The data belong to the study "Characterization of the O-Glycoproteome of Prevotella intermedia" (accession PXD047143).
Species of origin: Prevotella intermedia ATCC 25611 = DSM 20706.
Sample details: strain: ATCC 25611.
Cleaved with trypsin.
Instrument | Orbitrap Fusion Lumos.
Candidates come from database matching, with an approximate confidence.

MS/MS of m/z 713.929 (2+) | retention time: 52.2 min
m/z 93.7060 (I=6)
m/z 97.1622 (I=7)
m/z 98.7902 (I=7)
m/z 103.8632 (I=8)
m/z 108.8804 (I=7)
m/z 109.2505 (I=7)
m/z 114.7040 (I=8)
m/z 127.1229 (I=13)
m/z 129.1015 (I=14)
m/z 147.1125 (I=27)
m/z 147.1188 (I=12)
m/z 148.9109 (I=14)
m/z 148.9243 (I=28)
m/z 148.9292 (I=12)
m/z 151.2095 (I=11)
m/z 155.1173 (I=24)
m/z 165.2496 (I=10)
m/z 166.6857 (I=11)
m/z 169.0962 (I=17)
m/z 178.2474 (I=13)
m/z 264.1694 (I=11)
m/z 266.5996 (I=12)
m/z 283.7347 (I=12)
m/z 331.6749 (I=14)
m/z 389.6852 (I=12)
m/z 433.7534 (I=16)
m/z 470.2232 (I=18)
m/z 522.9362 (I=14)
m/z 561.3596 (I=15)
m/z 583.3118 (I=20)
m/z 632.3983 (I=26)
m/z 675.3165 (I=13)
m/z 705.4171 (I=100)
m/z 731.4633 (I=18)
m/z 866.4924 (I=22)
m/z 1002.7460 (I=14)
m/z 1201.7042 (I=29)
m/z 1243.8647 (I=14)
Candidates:
1. (+26)-KAEDILVALSTLK [likely, 80%]
Measured neutral mass: 1425.843 Da
Interpreted peaks:
147.11 → y1
561.36 → y5
632.40 → y6
731.46 → y7
1201.70 → y11
155.12 → b1
470.22 → b4
583.31 → b5
866.49 → b8
433.75 → b8(2+)
129.10 → y1-H2O
127.12 → a1
705.42 → parent-NH3(2+)